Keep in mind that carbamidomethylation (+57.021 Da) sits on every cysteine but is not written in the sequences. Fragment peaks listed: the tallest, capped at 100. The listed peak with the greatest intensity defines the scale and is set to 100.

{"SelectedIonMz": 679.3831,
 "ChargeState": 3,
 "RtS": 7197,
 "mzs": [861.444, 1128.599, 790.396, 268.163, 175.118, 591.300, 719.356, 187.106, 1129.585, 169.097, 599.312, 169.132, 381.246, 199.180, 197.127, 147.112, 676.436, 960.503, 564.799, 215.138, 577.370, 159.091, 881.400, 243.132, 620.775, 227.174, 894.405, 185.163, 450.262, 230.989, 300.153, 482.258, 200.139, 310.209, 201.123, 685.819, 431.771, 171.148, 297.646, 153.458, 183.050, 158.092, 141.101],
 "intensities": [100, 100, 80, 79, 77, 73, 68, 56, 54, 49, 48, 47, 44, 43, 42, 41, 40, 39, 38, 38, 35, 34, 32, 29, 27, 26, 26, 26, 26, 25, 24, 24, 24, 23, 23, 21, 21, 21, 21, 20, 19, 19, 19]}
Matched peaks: {"175.118": "y1", "591.300": "y5", "719.356": "y6", "790.396": "y7", "861.444": "y8", "960.503": "y9", "1128.599": "y11", "564.799": "y11(2+)", "482.258": "b5", "158.092": "y1-NH3", "187.106": "a2", "268.163": "internal PVA", "381.246": "internal PVAI"}
Putative peptide: DVPVAILTVPAVAAQSITDR
Posterior probability: 90%
Alternative assignments: none
Theoretical neutral mass: 2035.1314 Da
Cleavages seen: 8 of 19
Protein's organism: Bacillus atrophaeus
Observed mass: 2035.127 Da

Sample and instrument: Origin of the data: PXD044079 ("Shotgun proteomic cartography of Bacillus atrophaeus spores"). The biological source of the sample is Bacillus atrophaeus ATCC 9372. Sample details: strain: ATCC 9372; material: spores; extract: SDS-PAGE single band, trypsin digest. Proteins were proteolysed with trypsin. Analysis was carried out on Q Exactive HF.